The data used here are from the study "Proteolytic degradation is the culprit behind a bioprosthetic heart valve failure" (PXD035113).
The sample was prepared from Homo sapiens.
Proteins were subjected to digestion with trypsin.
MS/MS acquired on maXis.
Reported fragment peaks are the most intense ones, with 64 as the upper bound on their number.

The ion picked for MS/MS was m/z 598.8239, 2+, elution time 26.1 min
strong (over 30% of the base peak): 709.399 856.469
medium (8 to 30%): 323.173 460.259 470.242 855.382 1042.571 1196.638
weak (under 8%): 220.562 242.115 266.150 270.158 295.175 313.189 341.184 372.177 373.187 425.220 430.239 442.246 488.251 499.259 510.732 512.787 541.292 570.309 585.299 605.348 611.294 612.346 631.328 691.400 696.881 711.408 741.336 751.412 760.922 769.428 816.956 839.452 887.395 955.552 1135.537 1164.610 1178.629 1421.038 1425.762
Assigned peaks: none made
Matches: not identified